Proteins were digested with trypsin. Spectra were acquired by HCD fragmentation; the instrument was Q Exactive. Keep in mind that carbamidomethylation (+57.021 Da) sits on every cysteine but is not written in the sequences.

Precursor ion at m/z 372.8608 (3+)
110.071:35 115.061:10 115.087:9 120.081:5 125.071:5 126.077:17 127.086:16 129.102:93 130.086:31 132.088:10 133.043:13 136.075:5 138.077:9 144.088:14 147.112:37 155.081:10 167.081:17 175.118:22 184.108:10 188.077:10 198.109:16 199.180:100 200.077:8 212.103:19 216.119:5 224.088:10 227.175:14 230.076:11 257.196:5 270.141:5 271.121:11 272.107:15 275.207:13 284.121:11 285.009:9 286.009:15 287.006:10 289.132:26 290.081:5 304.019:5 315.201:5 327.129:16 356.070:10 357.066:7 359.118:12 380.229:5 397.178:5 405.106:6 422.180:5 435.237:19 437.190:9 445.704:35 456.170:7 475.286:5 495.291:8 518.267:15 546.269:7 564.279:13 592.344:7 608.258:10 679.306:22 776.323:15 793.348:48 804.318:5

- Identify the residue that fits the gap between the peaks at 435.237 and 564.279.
  Subtraction gives 129.042, which matches the residue mass of glutamate (E) (129.043).

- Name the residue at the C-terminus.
  Lysine, written K.

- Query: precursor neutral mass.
  The expression (m/z − 1.00728) × 3 evaluates to 1115.561 Da.

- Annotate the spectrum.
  [(147.112, "y1 +K"), (275.207, "y2 +K"), (435.237, "y3 +C"), (564.279, "y4 +E"), (679.306, "y5 +D"), (793.348, "y6 +N"), (397.178, "y6^2"), (445.704, "y7^2 +P"), (227.175, "b2 +IL"), (129.102, "y1-18"), (130.086, "y1-17"), (257.196, "y2-18"), (546.269, "y4-18"), (776.323, "y6-17"), (437.190, "y7-17^2"), (199.180, "a2"), (327.129, "internal PND"), (359.118, "internal NDE"), (405.106, "internal DEC"), (456.170, "internal PNDE"), (133.043, "immonium C(cam)")]

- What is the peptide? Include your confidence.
  ILPNDECKK, probability 99%

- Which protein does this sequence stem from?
  Kallikrein-1 (KLK1, P06870, Homo sapiens), residues 179 to 187.

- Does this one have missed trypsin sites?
  No cut occurred after K8, so the count is 1.

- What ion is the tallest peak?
  Peak m/z 199.180 -> a2: the first 2 residues (IL), charge 1+, minus CO.

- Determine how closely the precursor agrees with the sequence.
  Using the theoretical m/z of 372.8621, one obtains an error of -3.5 ppm.